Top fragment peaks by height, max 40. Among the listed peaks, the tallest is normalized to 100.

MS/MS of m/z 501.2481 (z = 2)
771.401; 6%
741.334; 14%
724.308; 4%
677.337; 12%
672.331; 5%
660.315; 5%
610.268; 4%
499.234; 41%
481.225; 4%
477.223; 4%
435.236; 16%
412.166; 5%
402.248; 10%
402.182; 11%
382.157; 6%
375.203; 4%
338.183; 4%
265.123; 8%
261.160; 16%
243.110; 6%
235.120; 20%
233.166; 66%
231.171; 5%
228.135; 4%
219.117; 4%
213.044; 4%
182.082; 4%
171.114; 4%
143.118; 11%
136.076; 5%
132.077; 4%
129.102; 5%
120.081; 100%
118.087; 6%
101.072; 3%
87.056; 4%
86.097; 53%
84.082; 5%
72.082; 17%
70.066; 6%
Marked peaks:
  118.087 y1 +V
  265.123 y2 +M[+15.9949]
  402.182 y3 +H
  499.234 y4 +P
  741.334 y6 +NQ
  261.160 b2 +FL
  375.203 b3 +N
  338.183 y3-CH4SO
  435.236 y4-CH4SO
  481.225 y4-H2O
  610.268 y5-NH3
  677.337 y6-CH4SO
  724.308 y6-NH3
  233.166 a2
  228.135 int(LN)
  235.120 int(PH)
  243.110 int(NQ)
  382.157 int(PHM[+15.9949])
  477.223 int(NQPH)
  70.066 imm(P)
  72.082 imm(V)
  86.097 imm(L/I)
  87.056 imm(N)
  101.072 imm(Q)
  120.081 imm(F)
Sequence: FLNQPHM[+15.9949]V
Posterior probability: 99%
Could also be: none found
Mass error: +1.6 ppm; Explained intensity: 84%; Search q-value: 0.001; Organism: Homo sapiens; Observed mass: 1000.482 Da; Order not fixed by the main ion series: F1-L2

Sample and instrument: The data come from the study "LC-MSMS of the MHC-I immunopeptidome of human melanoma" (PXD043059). Species of origin: Homo sapiens. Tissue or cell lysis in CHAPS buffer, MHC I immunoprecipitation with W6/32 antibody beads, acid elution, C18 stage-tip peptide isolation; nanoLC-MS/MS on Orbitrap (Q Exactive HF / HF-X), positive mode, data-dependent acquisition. The sample: extract: MHC class I immunoprecipitated peptides. The peptides were not produced by a protease digestion step.